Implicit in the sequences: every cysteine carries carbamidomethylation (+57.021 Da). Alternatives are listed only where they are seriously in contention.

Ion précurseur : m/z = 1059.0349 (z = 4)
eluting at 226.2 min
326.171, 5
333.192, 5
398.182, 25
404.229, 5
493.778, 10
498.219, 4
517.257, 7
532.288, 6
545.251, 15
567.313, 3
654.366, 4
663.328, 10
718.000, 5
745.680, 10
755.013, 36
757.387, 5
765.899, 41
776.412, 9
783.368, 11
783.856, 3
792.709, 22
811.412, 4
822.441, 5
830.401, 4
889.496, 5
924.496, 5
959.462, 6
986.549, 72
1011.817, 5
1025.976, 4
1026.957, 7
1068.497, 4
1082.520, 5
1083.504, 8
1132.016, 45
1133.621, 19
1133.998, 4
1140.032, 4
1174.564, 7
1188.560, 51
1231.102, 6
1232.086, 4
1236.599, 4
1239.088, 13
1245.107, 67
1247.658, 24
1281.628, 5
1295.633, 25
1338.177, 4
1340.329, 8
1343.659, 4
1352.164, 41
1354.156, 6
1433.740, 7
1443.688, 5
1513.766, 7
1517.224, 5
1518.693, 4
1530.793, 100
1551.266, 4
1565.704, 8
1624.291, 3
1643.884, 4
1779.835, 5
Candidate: TIPIDGDFFSYTRHEPVGVCGQIIPWNFPLLMQAWK
Probability correct: 0.90
Modified residues: only the fixed ones; Calculated monoisotopic mass: 4232.1016 Da; Precursor error: +2.1 ppm; Share of listed intensity explained: 56%; Backbone bonds with an ion: 15 of 35; Source protein: Aldehyde dehydrogenase, mitochondrial (Aldh2, P47738); Location: 162-197; Organism: Mus musculus; Neutral mass: 4232.110 Da
Peak assignments: [(326.171, "internal-PID"), (333.192, "y2"), (398.182, "internal-PWN"), (404.229, "y3"), (493.778, "y8(2+)"), (498.219, "internal-PIDGD"), (532.288, "y4"), (545.251, "internal-PWNF"), (567.313, "y9(2+)"), (654.366, "internal-PLLMQA"), (663.328, "y5"), (757.387, "y12-17(2+)"), (765.899, "y12(2+)"), (776.412, "y6"), (822.441, "y13(2+)"), (889.496, "y7"), (986.549, "y8"), (1133.621, "y9"), (1239.088, "b22(2+)"), (1247.658, "y10"), (1295.633, "b23(2+)"), (1340.329, "y34(3+)"), (1343.659, "b24-17(2+)"), (1352.164, "b24(2+)"), (1433.740, "y11"), (1513.766, "y12-17"), (1530.793, "y12"), (1624.291, "b28(2+)"), (1643.884, "y13"), (1779.835, "b15")]

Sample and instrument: Sampled organism(s): Mus musculus. The sample: material: primary hepatocytes; genotype: liver-specific Cluh knockout. Proteolysis: trypsin. Instrument: Q Exactive; fragmentation: HCD.